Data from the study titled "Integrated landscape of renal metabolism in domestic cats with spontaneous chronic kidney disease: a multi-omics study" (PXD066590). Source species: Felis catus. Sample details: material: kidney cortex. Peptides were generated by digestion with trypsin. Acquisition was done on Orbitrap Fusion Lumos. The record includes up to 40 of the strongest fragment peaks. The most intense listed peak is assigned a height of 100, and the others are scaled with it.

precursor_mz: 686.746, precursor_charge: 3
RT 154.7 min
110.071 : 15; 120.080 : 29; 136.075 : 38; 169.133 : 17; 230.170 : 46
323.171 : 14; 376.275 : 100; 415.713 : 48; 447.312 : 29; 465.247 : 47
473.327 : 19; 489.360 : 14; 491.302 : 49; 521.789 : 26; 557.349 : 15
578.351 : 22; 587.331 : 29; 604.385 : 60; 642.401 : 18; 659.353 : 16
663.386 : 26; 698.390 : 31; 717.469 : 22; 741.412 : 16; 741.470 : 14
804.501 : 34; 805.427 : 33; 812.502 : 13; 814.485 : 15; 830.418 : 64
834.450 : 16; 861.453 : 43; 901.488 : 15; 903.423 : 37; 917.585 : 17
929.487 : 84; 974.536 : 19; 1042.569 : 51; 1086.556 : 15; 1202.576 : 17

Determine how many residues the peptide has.
It contains 15 residues.

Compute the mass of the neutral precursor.
The neutral mass is 2057.216 Da, from (m/z − 1.00728) × 3.

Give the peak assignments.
{"y1": 376.275, "y2": 491.302, "y3": 604.385, "y4": 717.469, "y5": 804.501, "y6": 917.585, "b4": 659.353, "b6": 830.418, "b7": 929.487, "b8": 1042.569, "a7": 901.488, "whole tag": 230.170}

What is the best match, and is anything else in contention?
[TMT6plex]-SDQVNGVLVLSLLDK[TMT6plex]
Match confidence: very high, 99%
Lower-ranked matches: none close

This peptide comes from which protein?
Caveolae associated protein 1 (CAVIN1, A0ABI7WNE3), residues 46 to 60.

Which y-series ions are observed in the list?
y1, y2, y3, y4, y5 and y6.